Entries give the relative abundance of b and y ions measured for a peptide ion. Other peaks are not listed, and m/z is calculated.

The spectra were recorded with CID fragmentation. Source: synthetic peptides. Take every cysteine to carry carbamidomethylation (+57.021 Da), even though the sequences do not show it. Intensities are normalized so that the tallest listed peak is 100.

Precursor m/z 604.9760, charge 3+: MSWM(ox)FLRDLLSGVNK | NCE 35
504.278[100] [y5]
797.924[98] [y13(2+)]
617.362[73] [y6]
655.325[57] [b10(2+)]
542.241[46] [b8(2+)]
698.841[41] [b11(2+)]
699.263[41] [b5]
417.246[30] [y4]
501.291[24] [y9(2+)]
704.884[22] [y12(2+)]
631.367[21] [y11(2+)]
484.728[14] [b7(2+)]
557.833[13] [y10(2+)]
552.195[12] [b4]
598.783[11] [b9(2+)]
845.473[11] [y8]
1083.475[11] [b8]
1196.559[10] [b9]
730.446[9] [y7]
833.908[8] [b14(2+)]
727.352[8] [b12(2+)]
261.156[8] [y2]
360.224[6] [y3]
812.347[6] [b6]
219.080[5] [b2]
405.159[3] [b3]
968.448[3] [b7]
423.240[3] [y8(2+)]
309.184[2] [y6(2+)]
209.126[1] [y4(2+)]
1309.643[1] [b10]
252.642[1] [y5(2+)]
1001.574[1] [y9]
1114.658[1] [y10]
1261.726[1] [y11]
1396.675[1] [b11]

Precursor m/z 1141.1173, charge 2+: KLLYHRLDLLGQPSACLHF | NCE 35
1058.578[100] [b18(2+)]
1450.853[59] [b12]
1039.605[50] [b8]
831.382[41] [y7]
811.494[37] [b6]
1265.773[35] [b10]
933.506[26] [b16(2+)]
734.329[25] [y6]
990.048[24] [b17(2+)]
1242.630[20] [y11]
774.456[18] [b13(2+)]
1322.794[13] [b11]
1705.975[12] [b15]
1016.462[11] [y9]
959.440[10] [y8]
576.260[10] [y4]
1129.546[9] [y10]
1763.901[9] [y15]
647.297[9] [y5]
1020.528[8] [y17(2+)]
1470.741[7] [y13]
1979.089[7] [b17]
817.972[7] [b14(2+)]
1357.657[7] [y12]
963.986[7] [y16(2+)]
1152.689[7] [b9]
416.229[6] [y3]
655.393[6] [b5]
853.491[6] [b15(2+)]
518.334[5] [b4]
882.454[4] [y15(2+)]
633.390[4] [b10(2+)]
679.332[3] [y12(2+)]
565.277[3] [y10(2+)]
355.270[2] [b3]
1547.906[2] [b13]
1626.842[2] [y14]
1866.005[2] [b16]
1926.964[2] [y16]
1634.938[1] [b14]
735.874[1] [y13(2+)]

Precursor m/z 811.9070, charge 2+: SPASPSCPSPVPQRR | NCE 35
719.865[100] [y13(2+)]
684.346[57] [y12(2+)]
640.830[38] [y11(2+)]
1448.695[21] [b14]
768.391[18] [y14(2+)]
1067.483[16] [b11]
936.537[11] [y8]
556.331[7] [y4]
784.329[7] [b8]
752.453[6] [y6]
548.788[6] [y9(2+)]
343.161[6] [b4]
687.277[4] [b7]
527.246[4] [b6]
724.851[4] [b14(2+)]
1280.653[4] [y11]
256.129[3] [b3]
871.361[2] [b9]
592.304[2] [y10(2+)]
1367.685[2] [y12]
655.400[2] [y5]
1096.568[2] [y9]
468.772[2] [y8(2+)]
440.214[2] [b5]
1183.600[1] [y10]
459.279[1] [y3]
968.414[1] [b10]
331.220[1] [y2]
839.485[1] [y7]
1292.594[1] [b13]
420.246[1] [y7(2+)]
1438.722[1] [y13]

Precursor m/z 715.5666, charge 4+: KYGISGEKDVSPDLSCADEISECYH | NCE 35
1026.465[100] [b19(2+)]
695.245[84] [y5]
751.351[40] [b21(3+)]
684.646[35] [b19(3+)]
608.213[27] [y4]
745.380[24] [b14(2+)]
904.430[20] [b17(2+)]
788.896[18] [b15(2+)]
961.944[17] [b18(2+)]
479.171[16] [y3]
641.632[16] [b18(3+)]
642.237[16] [y10(2+)]
808.329[14] [y6]
794.365[14] [b22(3+)]
868.912[13] [b16(2+)]
722.340[12] [b20(3+)]
582.798[12] [b11(2+)]
539.282[11] [b10(2+)]
911.055[10] [y24(3+)]
1083.007[9] [b20(2+)]
1052.399[8] [y8]
937.372[7] [y7]
847.709[6] [b23(3+)]
685.753[6] [y11(2+)]
603.289[4] [b17(3+)]
562.222[4] [y9(2+)]
1123.436[4] [y9]
404.668[4] [y6(2+)]
848.335[3] [y14(2+)]
631.325[3] [b12(2+)]
1126.523[3] [b21(2+)]
319.140[3] [y2]
348.126[3] [y5(2+)]
978.489[3] [b9]
1191.044[2] [b22(2+)]
349.187[2] [b3]
240.089[2] [y3(2+)]
469.190[2] [y7(2+)]
462.271[2] [b4]
708.966[2] [y18(3+)]
941.385[1] [y16(2+)]
388.868[1] [b11(3+)]
742.295[1] [y12(2+)]
489.748[1] [b9(2+)]
1127.467[1] [y19(2+)]
863.462[1] [b8]
459.561[1] [b13(3+)]
432.235[1] [b8(2+)]
606.325[1] [b6]
1261.642[1] [b12]
326.835[1] [b9(3+)]
368.187[1] [b7(2+)]
856.700[1] [y23(3+)]
1284.547[1] [y23(2+)]
735.367[1] [b7]
1199.494[1] [y21(2+)]
231.639[1] [b4(2+)]
549.303[1] [b5]
1283.467[1] [y10]
1164.589[1] [b11]
1062.946[1] [y18(2+)]
837.693[1] [y22(3+)]
292.166[1] [b2]
1077.557[1] [b10]

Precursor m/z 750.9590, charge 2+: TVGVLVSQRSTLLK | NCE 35
932.552[100] [y8]
650.901[83] [y12(2+)]
1354.805[69] [b13]
1031.621[61] [y9]
1144.705[59] [y10]
1241.721[56] [b12]
1128.637[24] [b11]
572.856[22] [y10(2+)]
845.520[16] [y7]
940.557[16] [b9]
622.390[15] [y11(2+)]
1300.795[15] [y12]
717.462[14] [y6]
260.197[12] [y2]
357.213[11] [b4]
470.297[11] [b5]
561.361[9] [y5]
258.145[9] [b3]
1027.589[8] [b10]
373.281[8] [y3]
474.329[8] [y4]
470.782[7] [b9(2+)]
569.366[7] [b6]
700.435[7] [y13(2+)]
677.906[6] [b13(2+)]
621.364[6] [b12(2+)]
564.822[5] [b11(2+)]
516.314[5] [y9(2+)]
1243.773[5] [y11]
656.398[3] [b7]
514.298[2] [b10(2+)]
423.264[2] [y7(2+)]
466.780[2] [y8(2+)]
784.456[2] [b8]
1399.863[1] [y13]

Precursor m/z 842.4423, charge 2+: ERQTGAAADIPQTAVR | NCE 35
784.468[100] [y7]
900.417[85] [b9]
777.921[32] [y15(2+)]
671.383[17] [y6]
785.390[16] [b8]
1013.501[12] [b10]
1509.766[7] [b15]
1041.569[6] [y10]
899.495[6] [y8]
1169.627[6] [y12]
1398.734[5] [y14]
970.532[4] [y9]
1270.675[3] [y13]
670.334[2] [b13(2+)]
1112.606[2] [y11]
286.151[2] [b2]
714.353[2] [b7]
1238.612[1] [b12]
1410.697[1] [b14]
699.870[1] [y14(2+)]
643.316[1] [b6]
446.272[1] [y4]
705.852[1] [b14(2+)]
515.257[1] [b4]
574.331[1] [y5]
1339.660[1] [b13]
585.317[1] [y12(2+)]
414.210[1] [b3]
345.224[1] [y3]
521.288[1] [y10(2+)]
572.279[1] [b5]
450.251[1] [y8(2+)]
450.712[1] [b9(2+)]
1110.554[1] [b11]
274.187[1] [y2]
1554.835[1] [y15]

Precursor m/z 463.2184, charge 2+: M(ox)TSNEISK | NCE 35
677.346[100] [y6]
234.145[47] [y2]
249.090[32] [b2]
779.324[21] [b7]
347.229[20] [y3]
579.208[18] [b5]
147.113[17] [y1]
692.292[16] [b6]
778.394[15] [y7]
590.314[15] [y5]
476.271[13] [y4]
450.165[12] [b4]
336.122[6] [b3]
295.661[2] [y5(2+)]
339.177[1] [y6(2+)]
238.639[1] [y4(2+)]

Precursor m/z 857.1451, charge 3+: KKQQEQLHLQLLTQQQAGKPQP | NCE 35
1115.127[100] [b19(2+)]
770.416[38] [b6]
1022.569[37] [b17(2+)]
987.050[33] [b16(2+)]
923.021[25] [b15(2+)]
1051.079[24] [b18(2+)]
744.438[23] [b12(2+)]
794.962[20] [b13(2+)]
1227.682[19] [b21(2+)]
1082.559[17] [y10]
597.336[12] [y6]
883.500[11] [b7]
341.182[11] [y3]
526.298[11] [y5]
687.896[10] [b11(2+)]
631.354[9] [b10(2+)]
567.325[8] [b9(2+)]
725.394[8] [y7]
964.539[7] [y17(2+)]
1195.643[6] [y11]
469.277[6] [y4]
981.511[5] [y9]
775.438[4] [y14(2+)]
513.314[4] [b4]
1163.653[4] [b20(2+)]
1308.727[4] [y12]
642.357[3] [b5]
598.325[3] [y11(2+)]
385.256[3] [b3]
900.510[3] [y16(2+)]
1133.643[3] [b9]
1261.701[3] [b10]
1020.559[2] [b8]
1093.090[2] [y19(2+)]
510.783[2] [b8(2+)]
1029.061[2] [y18(2+)]
1221.167[1] [y21(2+)]
1549.870[1] [y14]
1436.786[1] [y13]
427.230[1] [y8(2+)]
1487.869[1] [b12]
442.253[1] [b7(2+)]
1588.917[1] [b13]
257.161[1] [b4(2+)]
257.197[1] [b2]
1374.785[1] [b11]
843.968[1] [y15(2+)]
491.259[1] [y9(2+)]
321.682[1] [b5(2+)]
299.171[1] [y6(2+)]
1716.976[1] [b14]

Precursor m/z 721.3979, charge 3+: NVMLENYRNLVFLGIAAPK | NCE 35
924.495[100] [b16(2+)]
975.037[60] [y17(2+)]
803.924[48] [b13(2+)]
673.848[47] [b11(2+)]
960.014[46] [b17(2+)]
556.345[38] [y6]
747.382[35] [b12(2+)]
816.498[34] [y8]
624.314[32] [b10(2+)]
888.977[24] [b15(2+)]
832.435[19] [b14(2+)]
315.203[17] [y3]
909.517[14] [y16(2+)]
915.566[13] [y9]
669.429[12] [y7]
701.329[7] [b6]
499.324[6] [y5]
852.975[6] [y15(2+)]
567.772[6] [b9(2+)]
649.901[6] [y12(2+)]
244.166[5] [y2]
731.432[3] [y13(2+)]
1024.572[3] [y18(2+)]
788.454[3] [y14(2+)]
1134.536[3] [b9]
1008.540[3] [b18(2+)]
1346.688[3] [b11]
587.286[2] [b5]
386.240[2] [y4]
864.392[2] [b7]
458.243[2] [b4]
458.287[2] [y9(2+)]
1247.620[2] [b10]
510.750[2] [b8(2+)]
345.159[2] [b3]
408.753[2] [y8(2+)]
571.850[2] [y11(2+)]
1020.493[1] [b8]
1142.693[1] [y11]
1028.650[1] [y10]
214.119[1] [b2]
1493.757[1] [b12]
335.218[1] [y7(2+)]
250.166[1] [y5(2+)]
1606.841[1] [b13]
1461.858[1] [y13]
1663.862[1] [b14]

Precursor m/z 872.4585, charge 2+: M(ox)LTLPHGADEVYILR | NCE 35
1269.659[100] [y11]
1035.547[22] [y9]
635.333[22] [y11(2+)]
742.399[14] [y13(2+)]
792.461[12] [y6]
1172.606[9] [y10]
709.370[9] [b6]
586.807[8] [y10(2+)]
362.174[7] [b3]
691.875[7] [y12(2+)]
952.456[7] [b9]
564.350[6] [y4]
1382.743[5] [y12]
837.429[5] [b8]
907.488[5] [y7]
663.419[5] [y5]
261.127[4] [b2]
978.525[3] [y8]
1180.567[3] [b11]
475.258[3] [b4]
1569.798[3] [b14]
766.392[2] [b7]
1483.790[2] [y13]
401.287[2] [y3]
1343.630[2] [b12]
1456.714[2] [b13]
1081.498[2] [b10]
288.203[2] [y2]
572.311[1] [b5]
798.941[1] [y14(2+)]
672.319[1] [b12(2+)]
785.403[1] [b14(2+)]
728.861[1] [b13(2+)]
476.731[1] [b9(2+)]
590.787[1] [b11(2+)]
541.253[1] [b10(2+)]
1596.874[1] [y14]
454.248[1] [y7(2+)]
419.218[1] [b8(2+)]
518.277[1] [y9(2+)]

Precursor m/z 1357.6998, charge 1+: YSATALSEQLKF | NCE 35
1064.526[100] [b10]
951.442[52] [b9]
1192.621[44] [b11]
751.398[42] [y6]
1036.567[29] [y9]
864.483[28] [y7]
1107.604[25] [y10]
935.520[22] [y8]
535.324[18] [y4]
664.366[17] [y5]
823.383[16] [b8]
607.309[12] [b6]
1194.636[8] [y11]
694.341[6] [b7]
494.225[5] [b5]
423.187[2] [b4]
407.265[1] [y3]

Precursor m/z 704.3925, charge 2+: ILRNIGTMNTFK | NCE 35
1261.672[100] [b11]
899.513[76] [b8]
610.404[75] [b5]
640.312[74] [y5]
798.381[74] [y7]
1114.604[60] [b10]
557.805[48] [b10(2+)]
1013.556[42] [b9]
667.425[36] [b6]
294.181[35] [y2]
647.850[33] [y11(2+)]
509.272[32] [y4]
1025.508[32] [y9]
497.319[32] [b4]
395.229[32] [y3]
591.308[26] [y10(2+)]
768.473[26] [b7]
383.277[25] [b3]
911.466[21] [y8]
631.340[14] [b11(2+)]
741.360[12] [y6]
507.282[11] [b9(2+)]
1181.609[7] [y10]
371.184[7] [y6(2+)]
399.694[7] [y7(2+)]
456.236[7] [y8(2+)]
384.740[6] [b7(2+)]
513.258[4] [y9(2+)]
334.216[3] [b6(2+)]
227.175[2] [b2]